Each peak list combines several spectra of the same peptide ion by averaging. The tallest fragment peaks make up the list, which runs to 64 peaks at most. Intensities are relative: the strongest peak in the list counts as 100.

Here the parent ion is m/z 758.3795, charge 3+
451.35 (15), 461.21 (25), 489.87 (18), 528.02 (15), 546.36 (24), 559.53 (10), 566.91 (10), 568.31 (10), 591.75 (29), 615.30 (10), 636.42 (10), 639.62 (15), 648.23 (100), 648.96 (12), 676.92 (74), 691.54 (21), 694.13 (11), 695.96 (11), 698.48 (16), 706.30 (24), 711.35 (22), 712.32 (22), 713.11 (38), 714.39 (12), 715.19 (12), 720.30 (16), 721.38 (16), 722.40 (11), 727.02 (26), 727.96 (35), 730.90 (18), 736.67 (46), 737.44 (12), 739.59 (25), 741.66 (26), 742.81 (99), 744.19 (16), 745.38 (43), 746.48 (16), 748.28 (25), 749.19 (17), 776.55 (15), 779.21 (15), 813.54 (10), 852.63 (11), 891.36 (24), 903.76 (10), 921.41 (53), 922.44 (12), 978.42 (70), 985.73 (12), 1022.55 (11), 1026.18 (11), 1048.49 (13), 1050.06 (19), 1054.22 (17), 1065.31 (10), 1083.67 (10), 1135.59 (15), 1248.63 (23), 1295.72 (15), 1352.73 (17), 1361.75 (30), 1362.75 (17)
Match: (itraq8)-TGAEEVYQLGPLN(deam)EYER, probable
Mods: an iTRAQ 8-plex tag on the N-terminus and deamidation on N13
Calculated mass: 2272.1166 Da
Share of listed intensity explained: 37%
Cleavages seen: 8 of 16
Protein match: Malate dehydrogenase 2, peroxisomal (PMDH2, Q9ZP05)
Protein's organism: Arabidopsis thaliana
Residues the ladder does not order: T1-E5, Y7-Q8, P11-L12, N13-Y15
What each peak is: y7++ (461.21), y8++ (489.87), y9++ (546.36), b8++ (591.75), b9++ (648.23), b10++ (676.92), y5 (711.35), y12++ (741.66), b6 (891.36), y7 (921.41), y7 isotope (922.44), y8 (978.42), b15++ (985.73), b16++ (1050.06), b9 (1295.72), b10 (1352.73)

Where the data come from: The sample was taken from Arabidopsis thaliana. Fragmentation type: CID. Expect fragment mass errors of up to 0.5 m/z.